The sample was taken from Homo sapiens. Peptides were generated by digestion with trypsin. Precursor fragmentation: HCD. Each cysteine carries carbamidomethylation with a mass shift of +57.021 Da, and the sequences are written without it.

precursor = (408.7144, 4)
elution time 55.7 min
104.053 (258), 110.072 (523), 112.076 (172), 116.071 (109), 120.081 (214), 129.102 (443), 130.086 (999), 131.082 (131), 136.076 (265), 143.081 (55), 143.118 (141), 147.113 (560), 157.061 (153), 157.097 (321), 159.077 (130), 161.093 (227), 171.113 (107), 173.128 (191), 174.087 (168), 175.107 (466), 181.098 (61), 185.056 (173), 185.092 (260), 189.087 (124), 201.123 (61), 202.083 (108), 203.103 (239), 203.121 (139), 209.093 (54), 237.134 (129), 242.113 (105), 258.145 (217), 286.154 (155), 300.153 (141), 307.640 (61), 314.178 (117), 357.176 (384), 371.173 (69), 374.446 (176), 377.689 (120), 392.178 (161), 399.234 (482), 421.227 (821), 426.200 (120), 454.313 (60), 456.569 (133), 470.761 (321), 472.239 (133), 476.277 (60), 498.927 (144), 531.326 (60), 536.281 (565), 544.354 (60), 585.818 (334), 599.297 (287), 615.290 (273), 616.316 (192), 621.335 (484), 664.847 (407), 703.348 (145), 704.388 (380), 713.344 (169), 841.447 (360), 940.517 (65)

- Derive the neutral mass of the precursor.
  By the relation M = (m/z − 1.00728) × 4, M is 1630.828 Da.

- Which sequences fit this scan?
  - TTTSAVMVHCLRQK	99%

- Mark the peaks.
  147.113 -> y1+; 544.354 -> y4+; 704.388 -> y5+; 841.447 -> y6+; 421.227 -> y6++; 940.517 -> y7+; 470.761 -> y7++; 314.178 -> y7+++; 536.281 -> y8++; 585.818 -> y9++; 621.335 -> y10++; 664.847 -> y11++; 203.103 -> b2+; 129.102 -> y1-H2O+; 130.086 -> y1-NH3+; 258.145 -> y2-NH3+; 185.092 -> b2-H2O+; 175.107 -> a2+; 131.082 -> internal SA-CO; 143.118 -> internal AV-CO; 159.077 -> internal SA; 161.093 -> internal TS-CO; 171.113 -> internal AV; 189.087 -> internal TS; 237.134 -> internal VH; 104.053 -> immonium M; 110.072 -> immonium H

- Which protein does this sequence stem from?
  Liver carboxylesterase 1 (CES1, P23141), residues 276 to 289.